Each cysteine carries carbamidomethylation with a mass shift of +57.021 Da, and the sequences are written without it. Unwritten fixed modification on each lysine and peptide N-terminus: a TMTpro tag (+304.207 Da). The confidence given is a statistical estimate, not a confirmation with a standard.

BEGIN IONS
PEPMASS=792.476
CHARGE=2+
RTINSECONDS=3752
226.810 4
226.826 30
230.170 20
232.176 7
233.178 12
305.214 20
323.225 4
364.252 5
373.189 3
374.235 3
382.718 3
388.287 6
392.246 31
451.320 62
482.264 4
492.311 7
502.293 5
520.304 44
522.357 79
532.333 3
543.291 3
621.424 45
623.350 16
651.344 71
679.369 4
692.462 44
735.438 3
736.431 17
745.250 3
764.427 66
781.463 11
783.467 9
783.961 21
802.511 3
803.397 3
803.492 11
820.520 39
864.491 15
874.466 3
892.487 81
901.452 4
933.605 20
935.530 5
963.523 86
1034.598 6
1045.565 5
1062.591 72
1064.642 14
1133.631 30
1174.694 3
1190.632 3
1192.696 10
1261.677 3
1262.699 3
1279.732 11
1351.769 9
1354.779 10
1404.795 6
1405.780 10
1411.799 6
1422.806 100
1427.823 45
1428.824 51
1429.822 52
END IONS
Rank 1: SQMLQAVAK, 0.99
Molecular formula: C57[13C]14H124N14[15N]4O19S | Share of listed intensity explained: 68% | Cleavages seen: 8 of 8 | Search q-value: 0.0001 | Observed mass: 1582.937 Da | Stretches of unproven order: none
Explained peaks: 963.523 b6 | 892.487 b5 | 522.357 y2 | 1062.591 b7 | 651.344 b3 | 764.427 b4 | 451.320 y1 | 621.424 y3 | 520.304 b2 | 692.462 y4 | 820.520 y5 | 392.246 b1 | 1133.631 b8 | 783.961 precursor-NH3^2+ | 933.605 y6 | 305.214 cleaved tag | 736.431 a4 | 623.350 a3 | 864.491 a5 | 1064.642 y7 | 803.492 y5-NH3 | 1192.696 y8 | 783.467 precursor-H2O^2+ | 492.311 a2 | 1034.598 a7 | 364.252 a1 | 935.530 a6 | 502.293 b2-H2O | 1045.565 b7-NH3 | 373.189 internal QML

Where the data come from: Sampled organism(s): Bdellovibrio bacteriovorus HD100. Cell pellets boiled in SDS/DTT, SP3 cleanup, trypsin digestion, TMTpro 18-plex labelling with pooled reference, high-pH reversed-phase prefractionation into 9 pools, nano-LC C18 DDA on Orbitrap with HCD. Sample conditions: strain: HD100 and K-12 MG1655; material: cell pellet; genotype: wild type; medium: Ca/HEPES buffer. Enzyme used for proteolysis: trypsin. Spectrometer: Orbitrap Fusion Lumos.